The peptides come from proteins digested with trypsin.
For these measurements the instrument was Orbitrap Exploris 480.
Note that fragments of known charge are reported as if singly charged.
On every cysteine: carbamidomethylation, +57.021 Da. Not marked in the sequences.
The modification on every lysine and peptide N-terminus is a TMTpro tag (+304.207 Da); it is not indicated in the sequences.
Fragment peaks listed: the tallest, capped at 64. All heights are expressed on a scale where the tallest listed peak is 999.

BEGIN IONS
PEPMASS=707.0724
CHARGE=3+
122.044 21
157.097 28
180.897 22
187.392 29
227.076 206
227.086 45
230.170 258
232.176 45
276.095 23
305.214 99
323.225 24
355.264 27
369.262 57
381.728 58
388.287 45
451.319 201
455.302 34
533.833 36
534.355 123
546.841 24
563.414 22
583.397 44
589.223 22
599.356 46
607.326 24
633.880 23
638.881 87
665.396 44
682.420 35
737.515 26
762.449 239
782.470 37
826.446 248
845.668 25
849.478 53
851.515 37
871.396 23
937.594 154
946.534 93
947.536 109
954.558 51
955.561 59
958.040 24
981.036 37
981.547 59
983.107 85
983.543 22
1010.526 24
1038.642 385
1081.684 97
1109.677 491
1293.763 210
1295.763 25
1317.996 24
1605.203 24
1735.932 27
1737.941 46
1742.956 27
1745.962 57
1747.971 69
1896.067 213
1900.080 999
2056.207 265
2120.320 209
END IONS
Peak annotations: {"y1 +K": 451.319, "y4 +PM(+15.99)M": 826.446, "y6 +PS": 1010.526, "b1 +K": 737.515, "b1^2+": 369.262, "b3 +AE": 937.594, "b4 +T": 1038.642, "b5 +A": 1109.677, "b7 +PS": 1293.763, "y3-CH4SO": 665.396, "y4-CH4SO": 762.449, "y5-CH4SO": 849.478, "y6-CH4SO": 946.534, "a5": 1081.684, "cleaved tag": 305.214, "y6-CH4SO isotope": 947.536}
Proposed peptides:
- KAETAPSPM(+15.99)MK - 0.50
- KAETAPSPMM(+15.99)K - 0.50
Positional isomers that this scan does not fully resolve.
Neutral mass: 2118.195 Da